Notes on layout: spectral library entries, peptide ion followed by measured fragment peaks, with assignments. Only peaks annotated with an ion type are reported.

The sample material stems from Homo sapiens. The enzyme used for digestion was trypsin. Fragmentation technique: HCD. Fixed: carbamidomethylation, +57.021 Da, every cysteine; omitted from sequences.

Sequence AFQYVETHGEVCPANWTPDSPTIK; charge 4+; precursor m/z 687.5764
(101.072,18)[immonium Q] (102.056,6)[immonium E] (120.081,36)[immonium F] (129.103,6)[y1-H2O] (133.043,14)[immonium C(cam)]
(136.076,7)[immonium Y] (141.103,5)[int. PA-CO] (147.113,8)[y1] (159.092,58)[immonium W] (169.097,9)[int. PA]
(191.118,47)[a2] (219.113,19)[b2] (276.134,5)[int. FQ] (283.141,25)[int. PAN] (300.119,5)[int. PDS]
(301.129,5)[int. NW] (329.127,5)[int. CPA] (347.172,15)[b3] (379.209,32)[y7^2+] (429.735,4)[y8^2+]
(443.171,5)[int. CPAN] (458.298,11)[y4] (545.330,26)[y5] (611.306,5)[int. PDSPTI] (660.360,10)[y6]
(757.410,100)[y7] (858.458,17)[y8] (1044.534,7)[y9] (1158.582,5)[y10] (1162.520,7)[b10]
(1261.586,8)[b11] (1421.623,7)[b12]
Confidence in the match: secure

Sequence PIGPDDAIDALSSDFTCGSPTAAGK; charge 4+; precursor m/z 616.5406
(120.081,97)[immonium F] (129.103,25)[y1-H2O] (133.043,21)[immonium C(cam)] (147.113,26)[y1] (157.134,60)[int. AI-CO]
(185.129,33)[int. AI] (187.072,20)[int. DA] (201.124,19)[int. LS] (204.135,38)[y2] (229.119,26)[int. ID]
(249.123,24)[int. FT] (272.659,36)[y6^2+] (275.172,29)[y3] (290.099,27)[int. SSD] (300.156,20)[int. DAI]
(346.209,21)[y4] (424.701,19)[y9^2+] (480.250,25)[b5] (544.310,100)[y6] (577.264,23)[b6-H2O]
(595.273,40)[b6] (631.343,25)[y7] (648.301,23)[b7-H2O] (666.311,86)[b7] (688.364,94)[y8]
(779.395,29)[b8] (848.396,63)[y9] (894.423,64)[b9] (949.442,37)[y10] (965.459,42)[b10]
Confidence in the match: secure